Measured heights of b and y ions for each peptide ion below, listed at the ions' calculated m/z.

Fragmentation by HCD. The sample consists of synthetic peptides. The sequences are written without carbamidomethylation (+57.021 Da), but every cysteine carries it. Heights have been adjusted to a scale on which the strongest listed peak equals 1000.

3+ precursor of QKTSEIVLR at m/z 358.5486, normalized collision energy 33
m/z: 175.119; intensity: 710; ann: y1
m/z: 257.161; intensity: 30; ann: b2
m/z: 288.203; intensity: 600; ann: y2
m/z: 358.208; intensity: 20; ann: b3
m/z: 387.271; intensity: 1000; ann: y3
m/z: 445.241; intensity: 20; ann: b4
m/z: 500.355; intensity: 290; ann: y4
m/z: 574.283; intensity: 40; ann: b5
m/z: 629.398; intensity: 50; ann: y5
m/z: 716.430; intensity: 80; ann: y6
m/z: 817.478; intensity: 70; ann: y7

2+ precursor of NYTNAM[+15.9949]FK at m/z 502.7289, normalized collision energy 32
m/z: 147.113; intensity: 270; ann: y1
m/z: 278.114; intensity: 220; ann: b2
m/z: 294.181; intensity: 140; ann: y2
m/z: 379.161; intensity: 50; ann: b3
m/z: 441.217; intensity: 140; ann: y3
m/z: 512.254; intensity: 210; ann: y4
m/z: 626.297; intensity: 420; ann: y5
m/z: 727.344; intensity: 1000; ann: y6
m/z: 890.408; intensity: 110; ann: y7

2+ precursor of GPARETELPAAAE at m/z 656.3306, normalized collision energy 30
m/z: 148.060; intensity: 460; ann: y1
m/z: 155.081; intensity: 10; ann: b2
m/z: 219.098; intensity: 590; ann: y2
m/z: 226.119; intensity: 20; ann: b3
m/z: 290.135; intensity: 150; ann: y3
m/z: 361.172; intensity: 20; ann: y4
m/z: 382.220; intensity: 30; ann: b4
m/z: 427.722; intensity: 140; ann: b8(2+)
m/z: 458.225; intensity: 700; ann: y5
m/z: 476.248; intensity: 470; ann: b9(2+)
m/z: 511.262; intensity: 20; ann: b5
m/z: 511.767; intensity: 680; ann: b10(2+)
m/z: 547.285; intensity: 680; ann: b11(2+)
m/z: 571.309; intensity: 60; ann: y6
m/z: 582.804; intensity: 180; ann: b12(2+)
m/z: 612.310; intensity: 40; ann: b6
m/z: 741.353; intensity: 340; ann: b7
m/z: 854.437; intensity: 1000; ann: b8
m/z: 951.489; intensity: 20; ann: b9
m/z: 1022.527; intensity: 280; ann: b10
m/z: 1093.564; intensity: 340; ann: b11
m/z: 1164.601; intensity: 60; ann: b12

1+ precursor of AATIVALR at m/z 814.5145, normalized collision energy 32
m/z: 175.119; intensity: 1000; ann: y1
m/z: 244.129; intensity: 320; ann: b3
m/z: 357.213; intensity: 470; ann: b4
m/z: 456.282; intensity: 300; ann: b5
m/z: 527.319; intensity: 200; ann: b6

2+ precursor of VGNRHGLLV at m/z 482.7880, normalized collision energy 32
m/z: 118.086; intensity: 40; ann: y1
m/z: 157.097; intensity: 20; ann: b2
m/z: 231.170; intensity: 190; ann: y2
m/z: 282.654; intensity: 30; ann: b5(2+)
m/z: 311.164; intensity: 550; ann: b6(2+)
m/z: 367.706; intensity: 1000; ann: b7(2+)
m/z: 424.248; intensity: 290; ann: b8(2+)
m/z: 427.241; intensity: 90; ann: b4
m/z: 433.254; intensity: 150; ann: y8(2+)
m/z: 538.335; intensity: 20; ann: y5
m/z: 564.300; intensity: 70; ann: b5
m/z: 621.322; intensity: 230; ann: b6
m/z: 694.436; intensity: 20; ann: y6
m/z: 734.406; intensity: 420; ann: b7
m/z: 808.479; intensity: 40; ann: y7
m/z: 847.490; intensity: 60; ann: b8
m/z: 865.500; intensity: 130; ann: y8

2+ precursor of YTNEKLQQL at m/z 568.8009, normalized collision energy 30
m/z: 132.102; intensity: 351; ann: y1
m/z: 260.160; intensity: 351; ann: y2
m/z: 265.118; intensity: 838; ann: b2
m/z: 379.161; intensity: 81; ann: b3
m/z: 388.219; intensity: 81; ann: y3
m/z: 439.224; intensity: 149; ann: b7(2+)
m/z: 487.269; intensity: 41; ann: y8(2+)
m/z: 503.254; intensity: 95; ann: b8(2+)
m/z: 508.204; intensity: 162; ann: b4
m/z: 629.398; intensity: 243; ann: y5
m/z: 636.299; intensity: 81; ann: b5
m/z: 749.383; intensity: 257; ann: b6
m/z: 758.441; intensity: 243; ann: y6
m/z: 872.484; intensity: 1000; ann: y7
m/z: 877.441; intensity: 459; ann: b7
m/z: 973.531; intensity: 419; ann: y8
m/z: 1005.500; intensity: 162; ann: b8

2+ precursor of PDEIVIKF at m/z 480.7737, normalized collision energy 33
m/z: 166.086; intensity: 300; ann: y1
m/z: 213.087; intensity: 470; ann: b2
m/z: 294.181; intensity: 680; ann: y2
m/z: 342.130; intensity: 970; ann: b3
m/z: 407.265; intensity: 150; ann: y3
m/z: 455.214; intensity: 1000; ann: b4
m/z: 506.334; intensity: 130; ann: y4
m/z: 554.282; intensity: 700; ann: b5
m/z: 619.418; intensity: 60; ann: y5
m/z: 667.366; intensity: 80; ann: b6
m/z: 748.460; intensity: 110; ann: y6
m/z: 863.487; intensity: 220; ann: y7

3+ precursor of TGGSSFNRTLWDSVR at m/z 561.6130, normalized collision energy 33
m/z: 159.076; intensity: 330; ann: b2
m/z: 175.119; intensity: 270; ann: y1
m/z: 216.098; intensity: 140; ann: b3
m/z: 303.130; intensity: 20; ann: b4
m/z: 361.219; intensity: 370; ann: y3
m/z: 476.246; intensity: 180; ann: y4
m/z: 516.783; intensity: 60; ann: y8(2+)
m/z: 573.804; intensity: 140; ann: y9(2+)
m/z: 647.339; intensity: 250; ann: y10(2+)
m/z: 662.326; intensity: 300; ann: y5
m/z: 690.855; intensity: 440; ann: y11(2+)
m/z: 734.371; intensity: 420; ann: y12(2+)
m/z: 762.881; intensity: 850; ann: y13(2+)
m/z: 775.410; intensity: 80; ann: y6
m/z: 791.392; intensity: 1000; ann: y14(2+)
m/z: 876.457; intensity: 90; ann: y7
m/z: 1021.506; intensity: 30; ann: b10